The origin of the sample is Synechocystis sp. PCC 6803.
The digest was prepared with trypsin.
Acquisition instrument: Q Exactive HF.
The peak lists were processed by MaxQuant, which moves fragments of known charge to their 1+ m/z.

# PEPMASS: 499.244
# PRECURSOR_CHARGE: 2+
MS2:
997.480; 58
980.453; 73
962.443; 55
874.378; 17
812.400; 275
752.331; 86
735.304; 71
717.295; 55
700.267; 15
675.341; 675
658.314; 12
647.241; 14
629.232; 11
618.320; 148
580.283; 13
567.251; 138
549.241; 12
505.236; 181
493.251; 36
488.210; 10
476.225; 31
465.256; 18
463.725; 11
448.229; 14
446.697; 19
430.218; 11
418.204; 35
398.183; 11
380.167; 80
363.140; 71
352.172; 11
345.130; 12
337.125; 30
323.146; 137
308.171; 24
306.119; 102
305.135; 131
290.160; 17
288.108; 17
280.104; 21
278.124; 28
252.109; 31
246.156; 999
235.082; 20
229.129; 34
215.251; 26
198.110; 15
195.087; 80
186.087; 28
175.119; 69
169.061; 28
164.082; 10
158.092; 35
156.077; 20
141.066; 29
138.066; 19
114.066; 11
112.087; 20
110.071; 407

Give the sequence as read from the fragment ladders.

In neutral form, the 2+ precursor at m/z 499.244 has a mass of 996.473 Da.

Start at 19.018 (water plus a proton) and follow the y series from the C-terminus:
y1 175.119: +156.101 = R
y2 246.156: +71.037 = A
y4 418.204: +172.048 = a gap that fits D + G (order open)
y5 505.236: +87.032 = S
y6 618.320: +113.084 = L/I
y7 675.341: +57.021 = G
y8 812.400: +137.059 = H
Delta (MH+ - last y): 185.08 = a gap that fits A + N, or G + Q (order open)

b ions, from the N-terminus, starting at a proton (1.007):
b2 186.087: +185.080 = a gap that fits A + N, or G + Q (order open)
b3 323.146: +137.059 = H
b4 380.167: +57.021 = G
b5 493.251: +113.084 = L/I
b6 580.283: +87.032 = S
b8 752.331: +172.048 = a gap that fits D + G (order open)
From the last b ion up to MH+ less water: 227.14 = a gap that fits A + R, or L/I + N, or Q + V (order open)

Together the steps give <gap 185.080>HGLS<gap 172.048>AR, with each open stretch written as its mass. Leu and Ile weigh the same, so both are written L.

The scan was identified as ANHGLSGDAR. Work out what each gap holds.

185.080 = AN (calculated 185.080)
172.048 = GD (calculated 172.048)
The whole peptide comes to 996.474 Da, against 996.473 measured.

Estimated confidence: very high
Marked peaks: 175.119 = y1 +R, 246.156 = y2 +A, 418.204 = y4 +GD, 505.236 = y5 +S, 618.320 = y6 +L, 675.341 = y7 +G, 812.400 = y8 +H, 463.725 = y9++ +N, 186.087 = b2 +AN, 323.146 = b3 +H, 380.167 = b4 +G, 493.251 = b5 +L, 580.283 = b6 +S, 752.331 = b8 +GD, 229.129 = y2-NH3, 488.210 = y5-NH3, 658.314 = y7-NH3, 169.061 = b2-NH3, 305.135 = b3-H2O, 306.119 = b3-NH3, 363.140 = b4-NH3, 476.225 = b5-NH3, 735.304 = b8-NH3, 158.092 = a2, 352.172 = a4, 465.256 = a5, 997.480 = prec, 195.087 = HG internal, 252.109 = NH internal, 308.171 = HGL internal, 110.071 = immonium H, 112.087 = immonium R-NH3